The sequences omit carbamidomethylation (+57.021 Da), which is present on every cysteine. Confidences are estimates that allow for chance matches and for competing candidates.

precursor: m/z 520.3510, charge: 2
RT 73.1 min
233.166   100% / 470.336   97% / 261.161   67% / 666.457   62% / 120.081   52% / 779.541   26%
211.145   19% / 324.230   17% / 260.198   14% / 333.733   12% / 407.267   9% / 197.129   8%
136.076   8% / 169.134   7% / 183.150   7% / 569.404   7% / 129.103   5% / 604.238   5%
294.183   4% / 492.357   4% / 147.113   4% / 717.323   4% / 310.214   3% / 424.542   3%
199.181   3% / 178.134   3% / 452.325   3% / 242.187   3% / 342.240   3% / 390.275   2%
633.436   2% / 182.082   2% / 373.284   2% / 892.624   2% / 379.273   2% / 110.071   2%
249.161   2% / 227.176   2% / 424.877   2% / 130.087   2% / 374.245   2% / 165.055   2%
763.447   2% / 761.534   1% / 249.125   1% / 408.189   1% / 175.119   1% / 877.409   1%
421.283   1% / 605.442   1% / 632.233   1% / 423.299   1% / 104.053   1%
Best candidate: FLLPVPLLK [high]
Modifications: none; Formula: C54H90N10O10; Theoretical neutral mass: 1038.6841 Da; Matched intensity: 91%; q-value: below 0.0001; Protein: Leucine-rich alpha-2-glycoprotein (LRG1, A0A6J2C9H9); Position in protein: 118-126; Order not shown by the fragments: none
Marked peaks: 233.166 (a2) | 470.336 (y4) | 261.161 (b2) | 666.457 (y6) | 120.081 (imm F) | 779.541 (y7) | 211.145 (int. LP) | 324.230 (int. LLP) | 260.198 (y2) | 333.733 (y6^2) | 407.267 (int. LPVP) | 197.129 (int. PV) | 169.134 (int. PV-28) | 183.150 (int. LP-28) | 569.404 (y5) | 129.103 (y1-18) | 294.183 (int. PVP) | 147.113 (y1) | 310.214 (int. LPV) | 199.181 (int. LL-28) | 452.325 (y4-18) | 242.187 (y2-18) | 390.275 (y7^2) | 373.284 (y3) | 892.624 (y8) | 227.176 (int. LL) | 130.087 (y1-17) | 374.245 (b3) | 423.299 (int. LLPV)

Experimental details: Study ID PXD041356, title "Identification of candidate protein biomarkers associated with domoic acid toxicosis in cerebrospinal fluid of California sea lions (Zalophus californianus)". The sample was taken from Zalophus californianus. Experimental condition: material: cerebrospinal fluid; setting: stranded animals in rehabilitation, collected post-mortem. Proteolysis: trypsin. Run on Orbitrap Fusion Lumos.